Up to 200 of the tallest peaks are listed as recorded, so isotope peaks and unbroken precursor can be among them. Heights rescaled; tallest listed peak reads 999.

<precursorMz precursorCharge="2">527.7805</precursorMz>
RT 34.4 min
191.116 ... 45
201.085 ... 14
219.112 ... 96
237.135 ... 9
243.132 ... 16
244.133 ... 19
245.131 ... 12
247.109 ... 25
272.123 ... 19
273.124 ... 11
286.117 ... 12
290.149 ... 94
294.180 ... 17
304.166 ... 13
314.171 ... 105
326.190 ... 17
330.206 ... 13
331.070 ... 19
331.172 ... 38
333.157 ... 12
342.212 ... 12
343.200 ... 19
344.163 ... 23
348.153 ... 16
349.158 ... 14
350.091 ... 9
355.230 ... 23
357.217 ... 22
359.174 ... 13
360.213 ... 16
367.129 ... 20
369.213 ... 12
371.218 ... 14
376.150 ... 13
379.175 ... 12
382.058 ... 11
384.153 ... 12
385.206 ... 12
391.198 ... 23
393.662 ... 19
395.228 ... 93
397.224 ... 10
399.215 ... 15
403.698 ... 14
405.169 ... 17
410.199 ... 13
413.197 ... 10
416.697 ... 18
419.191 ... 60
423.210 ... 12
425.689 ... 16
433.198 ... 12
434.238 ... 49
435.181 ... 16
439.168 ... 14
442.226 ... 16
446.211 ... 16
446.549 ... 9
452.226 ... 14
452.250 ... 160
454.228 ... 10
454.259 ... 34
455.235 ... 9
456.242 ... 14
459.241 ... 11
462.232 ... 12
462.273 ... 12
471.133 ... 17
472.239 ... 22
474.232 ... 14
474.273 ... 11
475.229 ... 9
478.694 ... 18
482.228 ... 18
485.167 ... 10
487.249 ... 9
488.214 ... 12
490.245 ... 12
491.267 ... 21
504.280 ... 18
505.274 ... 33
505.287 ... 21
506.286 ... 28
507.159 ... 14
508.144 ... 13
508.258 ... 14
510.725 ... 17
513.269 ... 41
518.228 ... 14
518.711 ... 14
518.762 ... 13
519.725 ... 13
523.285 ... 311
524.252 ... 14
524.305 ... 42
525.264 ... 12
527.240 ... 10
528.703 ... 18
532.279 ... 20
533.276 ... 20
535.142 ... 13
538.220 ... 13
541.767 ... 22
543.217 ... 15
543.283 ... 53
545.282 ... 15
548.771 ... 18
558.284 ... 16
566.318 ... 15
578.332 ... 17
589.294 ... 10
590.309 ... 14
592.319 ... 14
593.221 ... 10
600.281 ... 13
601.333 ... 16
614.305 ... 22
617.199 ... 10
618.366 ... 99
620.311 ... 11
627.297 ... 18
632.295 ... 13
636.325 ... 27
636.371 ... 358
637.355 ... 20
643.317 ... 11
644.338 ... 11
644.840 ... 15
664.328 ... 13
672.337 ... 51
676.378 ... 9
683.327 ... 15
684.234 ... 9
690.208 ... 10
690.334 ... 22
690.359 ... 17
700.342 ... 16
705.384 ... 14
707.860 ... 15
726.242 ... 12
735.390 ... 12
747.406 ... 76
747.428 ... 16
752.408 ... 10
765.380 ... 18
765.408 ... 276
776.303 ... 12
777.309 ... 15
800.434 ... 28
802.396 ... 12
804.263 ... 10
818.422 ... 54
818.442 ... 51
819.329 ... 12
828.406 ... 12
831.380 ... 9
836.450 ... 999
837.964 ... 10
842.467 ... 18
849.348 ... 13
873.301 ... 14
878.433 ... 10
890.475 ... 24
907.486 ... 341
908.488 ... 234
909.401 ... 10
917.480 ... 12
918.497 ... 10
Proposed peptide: FAAELAGTFK (0.99)
Modifications: none
Error: -2.9 ppm
Matched intensity: 61%
Taxon: Caulobacter vibrioides
Order taken from the database: F9-K10
Fragment matches: 191.12: a2; 201.09: internal AE; 219.11: b2; 243.13: internal EL; 272.12: internal AAE; 290.15: b3; 294.18: y2; 314.17: internal AEL; 385.21: internal AAEL; 391.20: a4; 395.23: y3; 419.19: b4; 434.24: y4-H2O; 452.25: y4; 504.28: a5; 505.27: y5-H2O; 523.29: y5; 532.28: b5; 618.37: y6-H2O; 636.37: y6; 747.41: y7-H2O; 765.41: y7; 818.44: y8-H2O; 836.45: y8; 907.49: y9; 908.49: y9 iso1

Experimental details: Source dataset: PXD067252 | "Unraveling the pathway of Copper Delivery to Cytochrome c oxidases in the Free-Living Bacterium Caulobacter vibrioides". Sampled organism(s): Caulobacter vibrioides NA1000. Experimental condition: strain: NA1000; material: whole cells. Proteolytic enzyme: trypsin. Spectrometer: timsTOF Pro.